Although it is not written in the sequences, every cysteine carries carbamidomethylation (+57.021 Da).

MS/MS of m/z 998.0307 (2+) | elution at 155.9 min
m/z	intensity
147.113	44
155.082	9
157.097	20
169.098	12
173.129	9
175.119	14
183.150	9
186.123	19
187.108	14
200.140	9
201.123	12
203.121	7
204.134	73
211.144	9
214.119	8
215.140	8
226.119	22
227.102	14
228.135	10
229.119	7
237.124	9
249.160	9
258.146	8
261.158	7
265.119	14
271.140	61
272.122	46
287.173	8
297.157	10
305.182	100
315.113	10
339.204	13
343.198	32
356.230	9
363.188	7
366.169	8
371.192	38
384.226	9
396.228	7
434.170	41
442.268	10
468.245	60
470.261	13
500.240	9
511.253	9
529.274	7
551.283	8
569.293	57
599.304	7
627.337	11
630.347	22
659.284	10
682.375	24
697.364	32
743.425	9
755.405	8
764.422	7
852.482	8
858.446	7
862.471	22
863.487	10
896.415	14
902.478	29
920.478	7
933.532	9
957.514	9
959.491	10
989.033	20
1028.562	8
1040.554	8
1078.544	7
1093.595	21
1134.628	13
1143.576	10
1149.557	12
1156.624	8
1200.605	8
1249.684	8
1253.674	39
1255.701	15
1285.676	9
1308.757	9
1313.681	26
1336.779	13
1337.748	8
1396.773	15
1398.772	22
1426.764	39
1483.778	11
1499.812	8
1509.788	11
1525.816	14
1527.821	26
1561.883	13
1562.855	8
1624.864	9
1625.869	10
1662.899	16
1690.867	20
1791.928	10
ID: VGDVVEFRGPSGLLTYTGK [secure, 99%]
Error: -0.2 ppm
Cleavages seen: 16 of 18
Taxon: Homo sapiens
Measured neutral mass: 1994.047 Da
Residues whose order the peaks leave open: V1-G2, P10-S11
Ions assigned: 147.113 = y1 +K, 204.134 = y2 +G, 305.182 = y3 +T, 468.245 = y4 +Y, 569.293 = y5 +T, 682.375 = y6 +L, 852.482 = y8 +GL, 1093.595 = y11 +GPS, 1249.684 = y12 +R, 1396.773 = y13 +F, 1525.816 = y14 +E, 1624.864 = y15 +V, 862.471 = y16^2 +V, 157.097 = b2 +VG, 272.122 = b3 +D, 371.192 = b4 +V, 470.261 = b5 +V, 599.304 = b6 +E, 902.478 = b8 +FR, 959.491 = b9 +G, 1143.576 = b11 +PS, 1200.605 = b12 +G, 1313.681 = b13 +L, 1426.764 = b14 +L, 1527.821 = b15 +T, 764.422 = b15^2, 1690.867 = b16 +Y, 1791.928 = b17 +T, 186.123 = y2-18, 187.108 = y2-17, 287.173 = y3-18, 551.283 = y5-18, 1509.788 = b15-18, 755.405 = b15-18^2, 343.198 = a4, 442.268 = a5, 1398.772 = a14, 1499.812 = a15, 989.033 = parent-18^2, 155.082 = int. GP, 201.123 = int. VE-28, 215.140 = int. LT, 229.119 = int. VE, 237.124 = int. TY-28, 258.146 = int. SGL, 265.119 = int. TY, 1625.869 = y15 13C

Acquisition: The biological source of the sample is Homo sapiens. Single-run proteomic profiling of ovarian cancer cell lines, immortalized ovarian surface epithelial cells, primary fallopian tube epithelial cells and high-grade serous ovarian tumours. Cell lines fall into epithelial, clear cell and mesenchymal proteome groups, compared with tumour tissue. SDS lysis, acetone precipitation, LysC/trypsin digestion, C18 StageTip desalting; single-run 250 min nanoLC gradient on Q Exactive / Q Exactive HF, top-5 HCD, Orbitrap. The proteins underwent trypsin digestion. MS2 fragmentation method: HCD.